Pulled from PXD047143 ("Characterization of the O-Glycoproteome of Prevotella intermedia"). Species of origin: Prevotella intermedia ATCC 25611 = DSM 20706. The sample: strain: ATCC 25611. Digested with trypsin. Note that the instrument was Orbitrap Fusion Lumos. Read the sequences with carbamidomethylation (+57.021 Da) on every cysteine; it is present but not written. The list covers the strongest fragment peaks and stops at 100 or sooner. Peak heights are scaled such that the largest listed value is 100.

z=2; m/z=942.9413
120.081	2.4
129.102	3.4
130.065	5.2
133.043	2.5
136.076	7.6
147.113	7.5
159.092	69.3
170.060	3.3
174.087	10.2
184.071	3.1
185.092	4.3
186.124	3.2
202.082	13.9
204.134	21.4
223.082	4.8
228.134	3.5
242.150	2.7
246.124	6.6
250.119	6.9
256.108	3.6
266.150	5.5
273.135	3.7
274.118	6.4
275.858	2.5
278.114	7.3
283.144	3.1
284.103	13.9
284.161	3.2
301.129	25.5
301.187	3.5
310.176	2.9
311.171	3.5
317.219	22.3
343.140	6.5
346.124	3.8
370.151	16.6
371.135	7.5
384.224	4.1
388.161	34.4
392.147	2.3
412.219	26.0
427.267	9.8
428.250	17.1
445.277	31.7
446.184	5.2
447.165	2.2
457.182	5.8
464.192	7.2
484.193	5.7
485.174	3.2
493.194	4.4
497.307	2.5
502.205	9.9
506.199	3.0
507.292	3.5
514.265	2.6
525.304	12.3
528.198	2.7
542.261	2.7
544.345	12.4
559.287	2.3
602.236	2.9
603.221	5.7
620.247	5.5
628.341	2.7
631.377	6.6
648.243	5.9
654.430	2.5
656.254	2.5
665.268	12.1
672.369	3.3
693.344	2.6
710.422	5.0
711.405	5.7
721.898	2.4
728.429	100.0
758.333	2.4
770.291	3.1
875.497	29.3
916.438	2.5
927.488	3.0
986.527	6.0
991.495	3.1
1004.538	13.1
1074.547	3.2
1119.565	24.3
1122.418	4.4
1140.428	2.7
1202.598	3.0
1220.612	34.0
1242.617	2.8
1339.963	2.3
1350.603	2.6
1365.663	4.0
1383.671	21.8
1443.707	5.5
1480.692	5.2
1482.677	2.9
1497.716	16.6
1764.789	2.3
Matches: {"NSWNYTDEFPSVQLGK": "firm"}
PTMs: none; Backbone bonds with an ion: 14 of 15
What each peak is: 120.08 = imm(F) | 129.10 = y1-H2O | 136.08 = imm(Y) | 147.11 = y1 | 159.09 = imm(W) | 174.09 = a2 | 184.07 = b2-H2O | 185.09 = internal-PS | 186.12 = y2-H2O | 202.08 = b2 | 204.13 = y2 | 228.13 = internal-VQ | 242.15 = internal-QL | 246.12 = internal-SW-CO | 250.12 = internal-NY-CO | 256.11 = internal-SW-H2O | 266.15 = internal-PSV-H2O | 273.14 = internal-WN-CO | 274.12 = internal-SW | 278.11 = internal-NY | 284.16 = internal-PSV | 301.13 = internal-WN | 317.22 = y3 | 346.12 = internal-TDE | 370.15 = b3-H2O | 371.14 = b3-NH3 | 388.16 = b3 | 392.15 = internal-DEF | 412.22 = internal-PSVQ | 427.27 = y4-H2O | 428.25 = y4-NH3 | 445.28 = y4 | 464.19 = internal-WNY | 484.19 = b4-H2O | 485.17 = b4-NH3 | 493.19 = internal-TDEF | 502.21 = b4 | 525.30 = internal-PSVQL | 544.35 = y5 | 631.38 = y6 | 648.24 = b5-NH3 | 665.27 = b5 | 710.42 = y7-H2O | 711.41 = y7-NH3 | 728.43 = y7 | 875.50 = y8 | 986.53 = y9-H2O | 1004.54 = y9 | 1119.57 = y10 | 1140.43 = b9-NH3 | 1202.60 = y11-H2O | 1220.61 = y11 | 1365.66 = y12-H2O | 1383.67 = y12 | 1480.69 = y13-NH3 | 1497.72 = y13